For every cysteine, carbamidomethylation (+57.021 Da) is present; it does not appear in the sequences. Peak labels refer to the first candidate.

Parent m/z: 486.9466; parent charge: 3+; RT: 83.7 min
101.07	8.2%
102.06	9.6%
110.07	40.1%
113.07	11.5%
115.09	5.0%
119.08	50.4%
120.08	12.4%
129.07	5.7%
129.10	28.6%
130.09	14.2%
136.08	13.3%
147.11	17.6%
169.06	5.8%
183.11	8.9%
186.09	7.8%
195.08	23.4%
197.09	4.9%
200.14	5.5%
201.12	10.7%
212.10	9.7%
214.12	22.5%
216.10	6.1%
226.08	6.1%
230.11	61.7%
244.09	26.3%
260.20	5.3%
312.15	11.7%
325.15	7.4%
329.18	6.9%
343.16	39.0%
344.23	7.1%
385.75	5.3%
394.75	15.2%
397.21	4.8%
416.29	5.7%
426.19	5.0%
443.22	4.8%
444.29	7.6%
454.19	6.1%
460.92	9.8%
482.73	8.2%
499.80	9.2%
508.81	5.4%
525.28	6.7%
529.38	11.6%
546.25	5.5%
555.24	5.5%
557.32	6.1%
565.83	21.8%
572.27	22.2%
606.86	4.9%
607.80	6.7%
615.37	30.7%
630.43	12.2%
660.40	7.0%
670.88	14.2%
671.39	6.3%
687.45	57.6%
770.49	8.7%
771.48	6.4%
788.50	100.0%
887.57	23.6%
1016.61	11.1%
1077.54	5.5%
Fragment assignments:
ion	m/z
y1 +K	147.11
y2 +I	260.20
y3 +R	416.29
y4 +L	529.38
y5 +T	630.43
y6 +G	687.45
y6²⁺	344.23
y7 +T	788.50
y7²⁺	394.75
y8 +V	887.57
y8²⁺	444.29
y9 +E	1016.61
y9²⁺	508.81
y10²⁺ +N	565.83
y11²⁺ +V	615.37
b2 +TQ	230.11
b3 +V	329.18
b4 +N	443.22
b5 +E	572.27
y1-H2O	129.10
y1-NH3	130.09
y3-NH3²⁺	200.14
y7-H2O	770.49
y7-H2O²⁺	385.75
y9-H2O²⁺	499.80
y10-NH3²⁺	557.32
y11-NH3²⁺	606.86
y12-NH3²⁺	670.88
b2-H2O	212.10
b3-NH3	312.15
b4-NH3	426.19
b5-NH3	555.24
int VT-H2O	183.11
int VT	201.12
int VN	214.12
int NE-CO	216.10
int NE-H2O	226.08
int NE	244.09
int VNE-H2O	325.15
int VNE	343.16
immonium Q	101.07
immonium E	102.06
First choice: TQVNEVTGTLRIK
Assignment confidence: near certain
PTMs: none; Monoisotopic mass: 1457.8202 Da; Precursor error: -1.5 ppm; Share of listed intensity explained: 73%; Backbone bonds with an ion: 11 of 12; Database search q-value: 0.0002; Peptide ends: one end was not made by the enzyme

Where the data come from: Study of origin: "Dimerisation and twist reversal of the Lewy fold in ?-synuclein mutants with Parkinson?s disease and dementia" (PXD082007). Biological source: Homo sapiens. Sample conditions: material: brain; extract: sarkosyl-insoluble fraction; method: label-free LC-MS/MS, Q Exactive Plus. Digested with trypsin. Fragmentation type: HCD.